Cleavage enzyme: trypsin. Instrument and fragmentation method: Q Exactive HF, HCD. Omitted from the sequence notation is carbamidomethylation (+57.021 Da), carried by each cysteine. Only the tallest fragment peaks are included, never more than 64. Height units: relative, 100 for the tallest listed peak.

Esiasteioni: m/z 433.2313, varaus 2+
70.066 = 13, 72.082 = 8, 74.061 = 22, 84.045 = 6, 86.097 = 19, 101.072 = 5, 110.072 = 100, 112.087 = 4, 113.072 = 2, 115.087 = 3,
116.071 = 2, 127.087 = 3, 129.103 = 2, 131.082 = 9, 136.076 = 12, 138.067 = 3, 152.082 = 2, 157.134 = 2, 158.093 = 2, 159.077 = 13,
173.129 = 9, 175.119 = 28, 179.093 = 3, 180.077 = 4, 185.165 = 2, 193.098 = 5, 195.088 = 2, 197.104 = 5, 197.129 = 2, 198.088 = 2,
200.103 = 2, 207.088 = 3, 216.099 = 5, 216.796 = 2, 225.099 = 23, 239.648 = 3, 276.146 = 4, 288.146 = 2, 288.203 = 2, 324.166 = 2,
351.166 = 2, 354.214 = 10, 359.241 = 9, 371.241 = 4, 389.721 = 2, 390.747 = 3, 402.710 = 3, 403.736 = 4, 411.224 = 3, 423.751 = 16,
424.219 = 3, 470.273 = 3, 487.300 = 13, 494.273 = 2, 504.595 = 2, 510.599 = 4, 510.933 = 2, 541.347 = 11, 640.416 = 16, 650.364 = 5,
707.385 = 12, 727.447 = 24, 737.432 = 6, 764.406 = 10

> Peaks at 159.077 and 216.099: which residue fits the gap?
The residue mass of glycine (G) is 57.021, which matches the gap of 57.022.

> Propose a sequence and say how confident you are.
TGGYQALR
Confidence: near certain, 99%

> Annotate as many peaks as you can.
74.061 is a1, 84.045 is immonium Q-NH3, 86.097 is immonium L/I, 101.072 is immonium Q, 112.087 is immonium R-NH3, 131.082 is a2, 136.076 is immonium Y, 158.093 is y1-NH3, 159.077 is b2, 175.119 is y1, 198.088 is b3-H2O, 216.099 is b3, 288.203 is y2, 359.241 is y3, 470.273 is y4-NH3, 487.300 is y4, 650.364 is y5, 707.385 is y6, 764.406 is y7
Likely interfering peptide: HSVGLPVR/2 at m/z 432.76, with 225.099 is b2, 324.166 is b3, 371.241 is y3, 494.273 is b5, 541.347 is y5, 640.416 is y6, 727.447 is y7